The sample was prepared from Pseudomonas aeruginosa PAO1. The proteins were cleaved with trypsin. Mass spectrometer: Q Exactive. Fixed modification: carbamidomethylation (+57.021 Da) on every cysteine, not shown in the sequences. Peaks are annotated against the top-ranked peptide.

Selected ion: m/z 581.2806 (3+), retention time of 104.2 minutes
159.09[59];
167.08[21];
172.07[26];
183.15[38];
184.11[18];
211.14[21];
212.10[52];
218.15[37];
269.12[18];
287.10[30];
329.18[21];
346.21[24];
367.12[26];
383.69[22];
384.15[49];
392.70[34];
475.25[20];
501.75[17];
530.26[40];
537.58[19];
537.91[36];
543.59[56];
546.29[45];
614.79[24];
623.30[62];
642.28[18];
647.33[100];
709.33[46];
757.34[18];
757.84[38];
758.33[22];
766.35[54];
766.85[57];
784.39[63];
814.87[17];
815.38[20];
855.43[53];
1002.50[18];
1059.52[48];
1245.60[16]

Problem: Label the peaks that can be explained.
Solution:
  159.09 imm. W
  172.07 internal NG
  183.15 a2
  184.11 internal PN-CO
  211.14 b2
  212.10 internal PN
  218.15 y2
  269.12 internal PNG
  287.10 internal NGD
  329.18 y3-NH3
  346.21 y3
  383.69 y7-H2O++
  384.15 internal PNGD
  392.70 y7++
  475.25 y4
  501.75 y9++
  530.26 y10++
  543.59 y15+++
  546.29 y5
  614.79 y11-NH3++
  623.30 y11++
  647.33 y6
  709.33 y13++
  757.34 y14-H2O++
  757.84 y14-NH3++
  766.35 y14++
  766.85 y14++ isotope
  784.39 y7
  814.87 y15++
  815.38 y15++ isotope
  855.43 y8
  1002.50 y9
  1059.52 y10
  1245.60 y11

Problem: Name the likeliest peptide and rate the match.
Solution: {"LPNGDWGFAHTAEQAK": "confident"}